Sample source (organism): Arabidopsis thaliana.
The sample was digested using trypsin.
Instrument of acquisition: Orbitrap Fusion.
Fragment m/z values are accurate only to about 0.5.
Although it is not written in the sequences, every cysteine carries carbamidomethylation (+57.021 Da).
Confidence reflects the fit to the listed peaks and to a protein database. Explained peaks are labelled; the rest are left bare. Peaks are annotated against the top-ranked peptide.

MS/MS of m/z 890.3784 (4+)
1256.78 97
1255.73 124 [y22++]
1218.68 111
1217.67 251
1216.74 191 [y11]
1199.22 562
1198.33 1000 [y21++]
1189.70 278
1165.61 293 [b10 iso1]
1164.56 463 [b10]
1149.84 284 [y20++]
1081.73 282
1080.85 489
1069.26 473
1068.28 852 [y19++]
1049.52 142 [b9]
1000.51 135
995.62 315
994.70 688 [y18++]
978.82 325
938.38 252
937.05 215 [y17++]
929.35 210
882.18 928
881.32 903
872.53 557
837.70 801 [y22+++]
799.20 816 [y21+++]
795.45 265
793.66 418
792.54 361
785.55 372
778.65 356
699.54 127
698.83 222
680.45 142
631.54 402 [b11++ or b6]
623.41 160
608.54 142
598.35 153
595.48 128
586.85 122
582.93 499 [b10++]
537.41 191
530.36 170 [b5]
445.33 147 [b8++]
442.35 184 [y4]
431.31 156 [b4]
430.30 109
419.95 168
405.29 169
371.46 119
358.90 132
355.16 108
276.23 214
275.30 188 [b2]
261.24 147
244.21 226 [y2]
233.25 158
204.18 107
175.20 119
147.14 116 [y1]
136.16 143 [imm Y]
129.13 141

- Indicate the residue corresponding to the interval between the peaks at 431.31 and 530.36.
  The distance between the peaks is 99.05, which fits the residue mass of valine (V), 99.07.

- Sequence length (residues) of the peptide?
  It has 31 residues.

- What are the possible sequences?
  {"HHGVVTEECDPYFDNTGCSHPGCEPAYPTPK": "near certain"}

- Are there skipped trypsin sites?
  None.

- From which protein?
  Cathepsin B-like protease 2 (CATHB2, Q93VC9), residues 188 to 218; it is shared, with other genes numbering 1.